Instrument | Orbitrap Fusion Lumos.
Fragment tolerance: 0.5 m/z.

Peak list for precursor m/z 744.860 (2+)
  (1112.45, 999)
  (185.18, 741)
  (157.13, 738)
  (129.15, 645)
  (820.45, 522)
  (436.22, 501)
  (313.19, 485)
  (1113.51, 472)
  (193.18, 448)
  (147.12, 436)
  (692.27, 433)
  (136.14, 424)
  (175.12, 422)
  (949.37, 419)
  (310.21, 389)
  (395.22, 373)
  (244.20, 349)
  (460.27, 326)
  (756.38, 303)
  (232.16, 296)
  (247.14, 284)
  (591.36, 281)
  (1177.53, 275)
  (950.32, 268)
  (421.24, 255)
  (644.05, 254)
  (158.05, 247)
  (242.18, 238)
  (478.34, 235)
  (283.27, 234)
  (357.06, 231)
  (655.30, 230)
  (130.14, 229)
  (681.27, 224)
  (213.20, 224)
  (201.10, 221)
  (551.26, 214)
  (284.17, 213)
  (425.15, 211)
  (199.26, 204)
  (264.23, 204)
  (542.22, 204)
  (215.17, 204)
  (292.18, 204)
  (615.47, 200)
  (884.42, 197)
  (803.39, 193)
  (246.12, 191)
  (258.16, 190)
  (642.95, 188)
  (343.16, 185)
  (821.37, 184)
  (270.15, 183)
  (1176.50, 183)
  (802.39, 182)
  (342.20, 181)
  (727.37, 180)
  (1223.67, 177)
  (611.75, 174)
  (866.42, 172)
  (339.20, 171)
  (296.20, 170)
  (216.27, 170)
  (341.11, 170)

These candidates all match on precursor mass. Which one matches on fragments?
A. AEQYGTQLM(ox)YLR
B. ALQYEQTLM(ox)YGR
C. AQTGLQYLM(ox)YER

Answer: B
b and y ion matches: 2 for A, 10 for B and 2 for C.

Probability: 99%
Matched peaks:
- imm Y, 136.14
- a2 or y1-H2O, 157.13
- y1, 175.12
- b2, 185.18
- y2-NH3, 215.17
- y2, 232.16
- b3-NH3, 296.20
- b3, 313.19
- y3, 395.22
- y4, 542.22
- y5, 655.30
- y6, 756.38
- y7-H2O, 866.42
- y7, 884.42
- y9, 1176.50